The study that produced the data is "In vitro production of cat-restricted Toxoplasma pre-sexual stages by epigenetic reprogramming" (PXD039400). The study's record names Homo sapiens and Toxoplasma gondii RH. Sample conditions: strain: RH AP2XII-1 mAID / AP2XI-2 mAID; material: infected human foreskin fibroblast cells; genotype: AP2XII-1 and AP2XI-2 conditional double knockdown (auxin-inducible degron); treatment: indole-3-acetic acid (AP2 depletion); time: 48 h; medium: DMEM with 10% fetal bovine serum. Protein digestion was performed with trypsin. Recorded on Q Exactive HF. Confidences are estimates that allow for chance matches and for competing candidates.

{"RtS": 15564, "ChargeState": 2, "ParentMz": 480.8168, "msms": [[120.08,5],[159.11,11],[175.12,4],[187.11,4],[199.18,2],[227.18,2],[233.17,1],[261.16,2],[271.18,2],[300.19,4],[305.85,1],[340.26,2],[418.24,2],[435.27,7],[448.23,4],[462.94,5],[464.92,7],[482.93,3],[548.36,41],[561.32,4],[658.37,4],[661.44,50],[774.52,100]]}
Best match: SVLLLFLR
How sure: 99%
Calculated monoisotopic mass: 959.6168 Da
Matched intensity: 90%
Cleavages seen: 5 of 7
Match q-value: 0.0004
Protein match: Uncharacterized protein (BN1205_067710, V4ZBH1)
Order not fixed by the main ion series: S1-V2, F6-L7
Matched peaks: y6 at 774.52; y5 at 661.44; y4 at 548.36; a2 at 159.11; y3 at 435.27; immonium F at 120.08; y1 at 175.12; b2 at 187.11; b3 at 300.19; y3-NH3 at 418.24; int(LL-CO) at 199.18; int(LLL) at 340.26; y2-NH3 at 271.18; int(LL) at 227.18; int(LF) at 261.16; int(LF-CO) at 233.17